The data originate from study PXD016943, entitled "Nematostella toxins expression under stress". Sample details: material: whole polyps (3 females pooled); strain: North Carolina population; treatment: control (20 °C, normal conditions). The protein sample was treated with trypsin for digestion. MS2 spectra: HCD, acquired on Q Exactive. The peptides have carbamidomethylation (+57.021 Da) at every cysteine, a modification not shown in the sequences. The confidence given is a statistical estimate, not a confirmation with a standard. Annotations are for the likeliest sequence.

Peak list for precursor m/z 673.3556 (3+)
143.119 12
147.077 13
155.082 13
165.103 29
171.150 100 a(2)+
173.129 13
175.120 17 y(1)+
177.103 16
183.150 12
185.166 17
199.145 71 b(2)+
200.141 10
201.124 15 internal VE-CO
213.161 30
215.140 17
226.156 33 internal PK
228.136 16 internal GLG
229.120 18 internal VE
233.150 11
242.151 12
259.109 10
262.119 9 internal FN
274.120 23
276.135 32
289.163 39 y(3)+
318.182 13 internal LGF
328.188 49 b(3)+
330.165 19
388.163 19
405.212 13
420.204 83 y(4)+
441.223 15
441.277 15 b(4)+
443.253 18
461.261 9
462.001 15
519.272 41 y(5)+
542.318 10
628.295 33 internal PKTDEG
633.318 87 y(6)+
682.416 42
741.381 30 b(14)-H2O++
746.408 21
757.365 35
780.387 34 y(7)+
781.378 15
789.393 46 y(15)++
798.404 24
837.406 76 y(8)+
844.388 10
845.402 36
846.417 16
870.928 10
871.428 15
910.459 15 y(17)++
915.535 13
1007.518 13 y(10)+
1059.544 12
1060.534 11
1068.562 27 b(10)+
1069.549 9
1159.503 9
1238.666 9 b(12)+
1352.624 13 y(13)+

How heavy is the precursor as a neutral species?
Mass (neutral) 2017.045 Da, computed as (m/z − 1.00728) × 3.

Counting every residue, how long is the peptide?
Residue count: 19.

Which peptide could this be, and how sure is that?
VVELPKTDEGLGFNVMGGR
Match confidence: secure, 99%

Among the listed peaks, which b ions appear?
b2, b3, b4, b10 and b12.